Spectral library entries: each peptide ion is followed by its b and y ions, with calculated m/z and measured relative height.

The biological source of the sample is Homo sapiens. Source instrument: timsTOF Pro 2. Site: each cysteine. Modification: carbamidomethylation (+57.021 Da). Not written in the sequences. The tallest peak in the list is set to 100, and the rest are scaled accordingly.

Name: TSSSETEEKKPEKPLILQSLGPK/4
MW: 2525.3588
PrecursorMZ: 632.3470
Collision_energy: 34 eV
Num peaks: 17
301.187 46 y3
414.271 52 y4
428.269 24 y8^2
501.303 53 y5
533.337 52 y10^2
629.362 100 y6
667.310 28 b12^2
710.432 69 y13^2
742.446 64 y7
836.425 51 b15^2
855.530 23 y8
967.570 31 y17^2
968.614 35 y9
1013.539 24 b18^2
1018.094 35 y18^2
1065.667 8 y10
1082.615 29 y19^2

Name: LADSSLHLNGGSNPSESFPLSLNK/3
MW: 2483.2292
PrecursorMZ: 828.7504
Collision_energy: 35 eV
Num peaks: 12
387.187 54 b4
476.248 100 b9^2
609.822 95 y11^2
633.807 55 b13^2
666.843 91 y12^2
671.409 72 y6
790.371 49 b16^2
818.477 27 y7
824.402 57 y16^2
905.509 43 y8
1218.636 40 y11
1266.607 43 b13

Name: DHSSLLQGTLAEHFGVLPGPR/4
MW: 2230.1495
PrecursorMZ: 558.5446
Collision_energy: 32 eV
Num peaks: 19
253.093 53 b2
329.193 31 y3
340.125 100 b3
391.196 62 b7^2
426.246 53 y4
427.157 34 b4
490.277 4 y9^2
539.330 54 y5
540.241 96 b5
638.398 58 y6
646.859 48 y12^2
653.325 44 b6
695.341 38 b13^2
695.420 32 y7
725.894 73 y14^2
838.405 40 b8
842.488 49 y8
979.547 10 y9
1252.617 29 b12